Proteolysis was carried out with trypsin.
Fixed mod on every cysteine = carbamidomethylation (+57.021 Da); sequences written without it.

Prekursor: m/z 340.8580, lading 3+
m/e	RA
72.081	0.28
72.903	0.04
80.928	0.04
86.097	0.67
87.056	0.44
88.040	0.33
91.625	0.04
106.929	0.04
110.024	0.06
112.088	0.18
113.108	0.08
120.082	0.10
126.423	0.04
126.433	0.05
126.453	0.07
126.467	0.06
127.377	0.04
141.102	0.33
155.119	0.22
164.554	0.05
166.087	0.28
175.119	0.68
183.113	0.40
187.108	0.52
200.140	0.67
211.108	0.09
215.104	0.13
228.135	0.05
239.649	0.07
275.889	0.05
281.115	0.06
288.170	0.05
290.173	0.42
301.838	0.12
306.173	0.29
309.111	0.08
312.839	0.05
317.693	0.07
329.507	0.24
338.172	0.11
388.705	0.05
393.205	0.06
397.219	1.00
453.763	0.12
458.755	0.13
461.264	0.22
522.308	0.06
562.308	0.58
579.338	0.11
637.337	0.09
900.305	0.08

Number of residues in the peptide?
Residue count: 8.

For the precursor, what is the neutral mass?
The m/z less the proton mass (1.00728), all multiplied by 3, is 1019.552 Da.

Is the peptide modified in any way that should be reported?
The answer is no.

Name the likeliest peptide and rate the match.
1. NLDVTFRR 99%

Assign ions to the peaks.
| m/z | ion |
|---|---|
| 72.081 | Imm-V |
| 86.097 | Imm-L/I |
| 87.056 | a_1 |
| 88.040 | Imm-D |
| 112.088 | Imm-R-NH3 |
| 120.082 | Imm-F |
| 175.119 | y_1 |
| 187.108 | int(DV-CO) |
| 200.140 | a_2 |
| 211.108 | b_2-NH3 |
| 215.104 | int(DV) |
| 228.135 | b_2 |
| 239.649 | y_3(2+) |
| 290.173 | y_4(2+) |
| 388.705 | y_6-NH3(2+) |
| 397.219 | y_6(2+) |
| 453.763 | y_7(2+) |
| 461.264 | y_3-NH3 |
| 562.308 | y_4-NH3 |
| 579.338 | y_4 |

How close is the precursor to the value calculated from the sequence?
Calculation gives m/z 340.8577, hence an error of +0.9 ppm.

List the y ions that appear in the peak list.
y1, y3, y4, y6 and y7.